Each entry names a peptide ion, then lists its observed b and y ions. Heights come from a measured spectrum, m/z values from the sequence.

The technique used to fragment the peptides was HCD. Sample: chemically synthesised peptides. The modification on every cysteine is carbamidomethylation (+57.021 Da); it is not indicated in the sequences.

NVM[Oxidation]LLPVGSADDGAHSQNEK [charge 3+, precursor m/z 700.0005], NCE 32
(147.113,6%) y1
(214.119,13%) b2
(361.154,42%) b3
(390.198,2%) y3
(435.707,1%) y8²⁺
(474.238,22%) b4
(493.220,5%) y9²⁺
(587.322,6%) b5
(605.289,12%) y5
(629.768,2%) y12²⁺
(658.279,22%) y13²⁺
(707.813,11%) y14²⁺
(742.348,13%) y6
(756.340,100%) y15²⁺
(812.882,17%) y16²⁺
(813.385,14%) y7
(870.406,14%) y8
(985.433,11%) y9
(1100.460,8%) y10
(1171.497,5%) y11
(1258.529,2%) y12
(1315.551,18%) y13
(1414.619,2%) y14
(1511.672,10%) y15

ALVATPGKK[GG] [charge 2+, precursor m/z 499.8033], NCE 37
(185.128,44%) b2
(261.156,10%) y1
(272.166,8%) y4²⁺
(284.197,14%) b3
(322.690,2%) y5²⁺
(355.234,3%) b4
(389.251,15%) y2
(446.272,14%) y3
(543.325,100%) y4
(644.373,18%) y5
(715.410,13%) y6
(814.478,7%) y7

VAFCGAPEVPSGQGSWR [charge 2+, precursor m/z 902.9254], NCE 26
(171.113,1%) b2
(175.119,2%) y1
(318.181,2%) b3
(478.212,3%) b4
(505.252,3%) y4
(535.233,5%) b5
(600.294,7%) y11²⁺
(606.270,34%) b6
(690.332,2%) y6
(744.338,7%) y14²⁺
(777.364,2%) y7
(817.873,9%) y15²⁺
(832.366,7%) b8
(853.391,1%) y16²⁺
(874.417,71%) y8
(931.434,20%) b9
(973.485,9%) y9
(1102.528,3%) y10
(1199.580,100%) y11
(1270.617,4%) y12
(1300.599,1%) b13
(1327.639,13%) y13
(1487.670,3%) y14